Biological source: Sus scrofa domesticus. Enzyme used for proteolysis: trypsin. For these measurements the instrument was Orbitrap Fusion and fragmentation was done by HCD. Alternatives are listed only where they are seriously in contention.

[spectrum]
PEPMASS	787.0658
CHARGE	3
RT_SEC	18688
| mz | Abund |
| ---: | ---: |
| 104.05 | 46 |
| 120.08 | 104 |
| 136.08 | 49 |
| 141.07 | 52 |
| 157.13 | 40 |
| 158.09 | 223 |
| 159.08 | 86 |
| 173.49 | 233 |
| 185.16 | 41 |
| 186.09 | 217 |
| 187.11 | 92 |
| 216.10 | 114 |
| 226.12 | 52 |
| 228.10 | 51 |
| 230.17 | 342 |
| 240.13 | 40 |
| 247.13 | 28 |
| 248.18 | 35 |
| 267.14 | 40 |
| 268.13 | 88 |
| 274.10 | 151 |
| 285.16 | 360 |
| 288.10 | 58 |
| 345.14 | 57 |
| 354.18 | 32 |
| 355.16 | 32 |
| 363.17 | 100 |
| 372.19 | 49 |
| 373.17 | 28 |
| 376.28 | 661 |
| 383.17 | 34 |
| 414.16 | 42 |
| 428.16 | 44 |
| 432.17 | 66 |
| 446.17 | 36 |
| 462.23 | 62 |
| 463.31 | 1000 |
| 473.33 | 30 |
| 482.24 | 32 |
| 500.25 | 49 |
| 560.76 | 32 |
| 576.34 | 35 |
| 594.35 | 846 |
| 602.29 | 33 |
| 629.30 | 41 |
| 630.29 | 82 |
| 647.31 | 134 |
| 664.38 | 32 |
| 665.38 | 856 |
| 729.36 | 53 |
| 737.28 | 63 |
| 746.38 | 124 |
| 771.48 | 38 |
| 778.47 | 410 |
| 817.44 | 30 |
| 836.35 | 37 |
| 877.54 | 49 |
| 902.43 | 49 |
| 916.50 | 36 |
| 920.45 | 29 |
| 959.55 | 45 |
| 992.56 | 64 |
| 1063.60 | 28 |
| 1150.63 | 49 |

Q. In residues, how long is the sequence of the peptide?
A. The peptide is 21 residues long.

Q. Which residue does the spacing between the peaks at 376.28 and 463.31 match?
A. The residue matching the gap of 87.03 is serine (S), residue mass 87.03.

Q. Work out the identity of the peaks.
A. 104.05 Imm-M; 120.08 Imm-F; 141.07 internal-SA-H2O; 158.09 a(2); 159.08 internal-SA; 186.09 b(2); 187.11 internal-VS; 216.10 internal-SQ; 230.17 tag ion; 267.14 b(3)-H2O; 268.13 b(3)-NH3; 274.10 internal-SAD; 285.16 b(3); 345.14 internal-ASAD; 354.18 b(4)-H2O; 355.16 b(4)-NH3; 363.17 internal-SQF; 372.19 b(4); 373.17 internal-SADV; 376.28 y(1); 462.23 internal-VSQF; 463.31 y(2); 482.24 b(5)-H2O; 500.25 b(5); 576.34 y(3)-H2O; 594.35 y(3); 629.30 b(6)-H2O; 630.29 b(6)-NH3; 647.31 b(6); 665.38 y(4); 729.36 b(7)-NH3; 746.38 b(7); 778.47 y(5); 877.54 y(6); 902.43 b(9)-H2O; 920.45 b(9); 992.56 y(7); 1063.60 y(8); 1150.63 y(9)

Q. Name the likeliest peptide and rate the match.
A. NAVSQFVSSMSASADVLAMSK(tmt)
Estimated probability: 0.99
Alternative assignments: -

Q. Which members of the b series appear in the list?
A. b2, b3, b4, b5, b6, b7 and b9.